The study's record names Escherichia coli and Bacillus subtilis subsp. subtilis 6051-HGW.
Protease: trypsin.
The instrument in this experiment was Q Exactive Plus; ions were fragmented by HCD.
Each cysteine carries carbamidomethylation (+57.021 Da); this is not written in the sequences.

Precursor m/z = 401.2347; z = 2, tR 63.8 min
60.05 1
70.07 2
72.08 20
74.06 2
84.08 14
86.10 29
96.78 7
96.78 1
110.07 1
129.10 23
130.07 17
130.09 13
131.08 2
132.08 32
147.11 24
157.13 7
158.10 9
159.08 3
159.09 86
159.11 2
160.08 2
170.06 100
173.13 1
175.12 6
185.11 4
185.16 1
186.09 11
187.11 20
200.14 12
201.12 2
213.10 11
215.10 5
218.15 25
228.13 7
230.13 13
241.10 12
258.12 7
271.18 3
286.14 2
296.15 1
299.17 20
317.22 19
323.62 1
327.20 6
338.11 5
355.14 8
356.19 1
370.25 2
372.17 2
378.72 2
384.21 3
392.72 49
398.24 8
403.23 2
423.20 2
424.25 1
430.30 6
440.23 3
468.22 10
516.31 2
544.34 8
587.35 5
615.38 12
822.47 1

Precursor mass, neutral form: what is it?
From (m/z − 1.00728) × 2 we get 800.455 Da.

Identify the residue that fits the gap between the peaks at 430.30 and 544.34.
Gap 114.04: asparagine (N), residue mass 114.04.

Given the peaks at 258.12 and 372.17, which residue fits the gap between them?
The difference is 114.05, which corresponds to asparagine (N), residue mass 114.04.

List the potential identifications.
WANIVAK (99%)

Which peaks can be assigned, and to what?
72.08 → imm(V)
84.08 → imm(K-NH3)
86.10 → imm(L/I)
129.10 → y1-H2O
130.09 → y1-NH3
147.11 → y1
159.09 → imm(W)
186.09 → internal AN
200.14 → y2-H2O
201.12 → y2-NH3
218.15 → y2
228.13 → internal NI
230.13 → a2
258.12 → b2
299.17 → internal ANI
317.22 → y3
327.20 → internal NIV
355.14 → b3-NH3
372.17 → b3
392.72 → precursor-NH3++
398.24 → internal ANIV
430.30 → y4
468.22 → b4-NH3
544.34 → y5
615.38 → y6